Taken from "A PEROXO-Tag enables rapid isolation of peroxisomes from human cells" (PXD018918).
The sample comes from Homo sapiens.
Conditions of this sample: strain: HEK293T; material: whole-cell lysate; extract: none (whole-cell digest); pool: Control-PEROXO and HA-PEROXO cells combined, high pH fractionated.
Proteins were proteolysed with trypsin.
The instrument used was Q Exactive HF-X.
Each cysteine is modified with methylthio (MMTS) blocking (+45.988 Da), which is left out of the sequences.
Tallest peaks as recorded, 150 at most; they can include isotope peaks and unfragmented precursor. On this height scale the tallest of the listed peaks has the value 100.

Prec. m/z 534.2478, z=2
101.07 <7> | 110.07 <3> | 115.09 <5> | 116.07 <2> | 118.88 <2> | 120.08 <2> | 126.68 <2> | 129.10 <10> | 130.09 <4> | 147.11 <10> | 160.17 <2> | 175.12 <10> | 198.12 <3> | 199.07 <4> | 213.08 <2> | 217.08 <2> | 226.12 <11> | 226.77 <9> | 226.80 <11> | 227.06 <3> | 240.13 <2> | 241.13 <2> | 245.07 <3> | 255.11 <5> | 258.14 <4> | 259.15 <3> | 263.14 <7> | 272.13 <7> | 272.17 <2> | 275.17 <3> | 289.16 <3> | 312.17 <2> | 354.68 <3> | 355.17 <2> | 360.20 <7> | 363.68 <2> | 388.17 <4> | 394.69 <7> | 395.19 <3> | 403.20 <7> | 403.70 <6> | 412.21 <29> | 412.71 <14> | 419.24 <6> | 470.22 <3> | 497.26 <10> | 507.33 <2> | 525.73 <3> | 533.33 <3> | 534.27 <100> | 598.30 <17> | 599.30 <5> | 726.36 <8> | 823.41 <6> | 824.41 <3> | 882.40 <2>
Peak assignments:
m/z 101.07: immonium Q
m/z 110.07: immonium H
m/z 175.12: y1
m/z 198.12: internal-PQ-CO
m/z 217.08: a2
m/z 226.12: internal-PQ
m/z 227.06: b2-H2O
m/z 245.07: b2
m/z 272.13: y2-NH3
m/z 289.16: y2
m/z 354.68: y6-H2O 2+
m/z 355.17: y6-NH3 2+
m/z 360.20: y3
m/z 363.68: y6 2+
m/z 403.20: y7-H2O 2+
m/z 403.70: y7-H2O 2+ iso1
m/z 412.21: y7 2+
m/z 412.71: y7 2+ iso1
m/z 497.26: y4
m/z 525.73: precursor-NH3 2+
m/z 598.30: y5
m/z 599.30: y5 iso1
m/z 726.36: y6
m/z 823.41: y7
m/z 824.41: y7 iso1
Best match: EDPQTHANR
Confidence in the match: almost certain, 99%
Mods: none
Theoretical neutral mass: 1066.4792 Da
Error: +1.7 ppm
Backbone bonds with an ion: 7 of 8
Protein match: Heat shock protein HSP 90-alpha (HSP90AA1, P07900)
Position in protein: 679-687
Organism: Homo sapiens
Termini: one end was not made by the enzyme
Order not fixed by the main ion series: E1-D2